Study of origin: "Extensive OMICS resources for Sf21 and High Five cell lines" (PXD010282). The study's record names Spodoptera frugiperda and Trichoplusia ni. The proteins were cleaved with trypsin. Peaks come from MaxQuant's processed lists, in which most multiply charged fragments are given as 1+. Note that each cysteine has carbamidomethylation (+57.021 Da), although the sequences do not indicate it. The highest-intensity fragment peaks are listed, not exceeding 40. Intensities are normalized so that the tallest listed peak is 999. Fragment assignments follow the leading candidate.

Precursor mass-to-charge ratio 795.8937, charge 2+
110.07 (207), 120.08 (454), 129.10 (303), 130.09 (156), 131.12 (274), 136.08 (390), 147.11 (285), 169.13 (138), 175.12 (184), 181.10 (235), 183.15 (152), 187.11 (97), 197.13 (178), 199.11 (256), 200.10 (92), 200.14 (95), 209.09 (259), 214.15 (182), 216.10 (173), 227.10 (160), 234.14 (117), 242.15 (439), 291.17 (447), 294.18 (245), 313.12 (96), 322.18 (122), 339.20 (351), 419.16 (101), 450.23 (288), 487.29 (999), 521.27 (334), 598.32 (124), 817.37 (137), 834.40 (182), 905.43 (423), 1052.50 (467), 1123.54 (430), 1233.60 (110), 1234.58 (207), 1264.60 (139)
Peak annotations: {"120.08": "imm F", "129.10": "y1-H2O", "130.09": "y1-NH3", "147.11": "y1", "169.13": "int(PV-CO)", "197.13": "int(PV)", "199.11": "a2", "200.10": "int(QA)", "209.09": "b2-H2O", "214.15": "int(IQ-CO)", "227.10": "b2", "234.14": "y2", "242.15": "int(IQ)", "291.17": "y3", "322.18": "b3-H2O", "339.20": "int(PIQ)", "419.16": "int(AW[+31.9898]E)", "450.23": "b4-H2O", "487.29": "y5", "521.27": "b5-H2O", "598.32": "y6-H2O", "817.37": "y7-NH3", "834.40": "y7", "905.43": "y8", "1052.50": "y9", "1123.54": "y10", "1233.60": "y11-H2O", "1234.58": "y11-NH3"}
Matches:
1. EPIQAFAW[+31.9898]EPVGSK	probable
Theoretical neutral mass: 1589.7726 Da
Precursor error: +0.2 ppm
Bonds covered: 9 of 13